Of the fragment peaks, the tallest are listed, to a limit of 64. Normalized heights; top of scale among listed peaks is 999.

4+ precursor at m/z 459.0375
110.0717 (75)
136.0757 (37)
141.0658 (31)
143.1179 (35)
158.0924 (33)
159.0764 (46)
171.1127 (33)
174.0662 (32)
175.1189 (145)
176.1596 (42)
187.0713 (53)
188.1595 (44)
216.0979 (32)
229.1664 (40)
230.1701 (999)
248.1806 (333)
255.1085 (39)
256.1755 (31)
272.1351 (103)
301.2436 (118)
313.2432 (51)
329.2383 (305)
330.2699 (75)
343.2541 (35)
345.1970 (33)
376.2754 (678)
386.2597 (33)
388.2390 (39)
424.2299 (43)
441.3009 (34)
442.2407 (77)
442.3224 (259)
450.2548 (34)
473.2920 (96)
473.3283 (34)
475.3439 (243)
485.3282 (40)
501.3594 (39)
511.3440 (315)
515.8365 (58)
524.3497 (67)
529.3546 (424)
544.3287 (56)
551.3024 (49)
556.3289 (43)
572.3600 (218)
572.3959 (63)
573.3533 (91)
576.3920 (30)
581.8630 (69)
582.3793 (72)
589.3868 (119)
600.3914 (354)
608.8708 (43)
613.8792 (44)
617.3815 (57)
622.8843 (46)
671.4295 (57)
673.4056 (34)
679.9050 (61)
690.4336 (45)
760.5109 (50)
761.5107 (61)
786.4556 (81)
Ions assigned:
- y1, 376.2754
- y2, 475.3439
- y3, 589.3868
- y4, 690.4336
- y5^2+, 524.3497
- y6^2+, 581.8630
- y7^2+, 617.3815
- b1, 329.2383
- b2, 442.3224
- b3, 529.3546
- b4, 600.3914
- b5, 671.4295
- b6, 786.4556
- b7^2+, 572.3600
- b8^2+, 622.8843
- b9^2+, 679.9050
- y4-17, 673.4056
- y5-17^2+, 515.8365
- y6-17^2+, 573.3533
- y7-17^2+, 608.8708
- b3-18, 511.3440
- b4-18, 582.3793
- b8-18^2+, 613.8792
- a1, 301.2436
- a3, 501.3594
- a4, 572.3959
- int SA-18, 141.0658
- int SA, 159.0764
- int AD, 187.0713
- int TN, 216.0979
- int DK[TMT6plex], 473.2920
- int ADK[TMT6plex], 544.3287
- cleaved tag, 230.1701
ID: [TMT6plex]-VLSAADK[TMT6plex]TNVK[TMT6plex] (0.99)
PTMs: a TMT 6/10/11-plex tag on the N-terminus, a TMT 6/10/11-plex tag on K7 and a TMT 6/10/11-plex tag on K11 | Calculated monoisotopic mass: 1832.1340 Da | Precursor error: -7.1 ppm | Share of listed intensity explained: 75% | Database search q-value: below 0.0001

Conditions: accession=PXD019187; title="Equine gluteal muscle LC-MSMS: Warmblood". The material is from Equus caballus. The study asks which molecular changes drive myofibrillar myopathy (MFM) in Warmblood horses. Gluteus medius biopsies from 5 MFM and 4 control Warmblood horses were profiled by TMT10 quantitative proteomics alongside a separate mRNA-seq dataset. Conditions of this sample: strain: Warmblood; material: gluteus medius muscle; mixed groups: myofibrillar myopathy and control horses in one TMT10 set; extract: RIPA buffer protein extract, tryptic peptides. The digestion used trypsin. These spectra were measured on Q Exactive HF.